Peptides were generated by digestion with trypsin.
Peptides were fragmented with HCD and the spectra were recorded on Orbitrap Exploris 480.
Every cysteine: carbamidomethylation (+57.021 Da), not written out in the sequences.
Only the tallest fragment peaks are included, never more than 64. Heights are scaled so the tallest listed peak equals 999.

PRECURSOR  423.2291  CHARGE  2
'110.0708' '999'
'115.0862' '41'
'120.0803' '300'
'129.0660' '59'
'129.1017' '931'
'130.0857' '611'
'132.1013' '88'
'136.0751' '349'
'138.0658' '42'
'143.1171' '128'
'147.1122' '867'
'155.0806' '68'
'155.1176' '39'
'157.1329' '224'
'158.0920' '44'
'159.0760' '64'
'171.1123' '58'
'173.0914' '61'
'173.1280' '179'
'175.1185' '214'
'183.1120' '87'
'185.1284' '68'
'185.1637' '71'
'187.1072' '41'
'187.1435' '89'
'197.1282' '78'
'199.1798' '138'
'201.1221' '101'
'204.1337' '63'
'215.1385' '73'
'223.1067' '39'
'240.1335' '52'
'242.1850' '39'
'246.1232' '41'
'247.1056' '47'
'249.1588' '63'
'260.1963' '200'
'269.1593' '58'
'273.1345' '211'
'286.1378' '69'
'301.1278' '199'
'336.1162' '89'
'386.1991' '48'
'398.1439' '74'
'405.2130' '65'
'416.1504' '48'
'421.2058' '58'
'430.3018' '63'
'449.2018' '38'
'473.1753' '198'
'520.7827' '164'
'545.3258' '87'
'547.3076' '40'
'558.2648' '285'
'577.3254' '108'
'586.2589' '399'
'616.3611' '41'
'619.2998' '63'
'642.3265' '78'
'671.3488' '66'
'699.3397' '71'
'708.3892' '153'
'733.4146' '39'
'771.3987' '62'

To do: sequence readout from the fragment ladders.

A neutral mass of 844.444 Da follows from the precursor at m/z 423.2291 with charge 2+.

y-ion ladder, read starting at the C-terminus, from H2O plus a proton (19.018):
y1 147.1122: +128.0944 = K
y2 260.1963: +113.0841 = L/I
y4 430.3018: +170.1055 = a gap consistent with A + V, or G + L/I
y5 545.3258: +115.0240 = D
y6 708.3892: +163.0634 = Y
From the final y ion to the whole peptide (MH+): 137.06 = H

Beginning at a proton (1.007), read the b ions from the N-terminus:
b2 301.1278: +300.1205 = a gap consistent with H + Y, or N + W
b3 416.1504: +115.0226 = D
b4 473.1753: +57.0249 = G
b5 586.2589: +113.0836 = L/I
b6 699.3397: +113.0808 = L/I
Last b ion to whole peptide (MH+, less water): 128.10 = K

We match the spectrum to HYDGLLK, calculated mass 844.444 Da. These steps cannot tell L from I.

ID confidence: probable, 85%
Competing matches: YHDGILK [unlikely, 10%]
Peak labels (top candidate): 147.1122 y1+, 260.1963 y2+, 430.3018 y4+, 545.3258 y5+, 708.3892 y6+, 301.1278 b2+, 416.1504 b3+, 473.1753 b4+, 586.2589 b5+, 699.3397 b6+, 129.1017 y1-H2O+, 130.0857 y1-NH3+, 242.1850 y2-H2O+, 398.1439 b3-H2O+, 273.1345 a2+, 558.2648 a5+, 671.3488 a6+, 143.1171 int(GL-CO), 171.1123 int(GL), 286.1378 int(DGL), 336.1162 int(YDG), 449.2018 int(YDGL), 110.0708 immonium H, 136.0751 immonium Y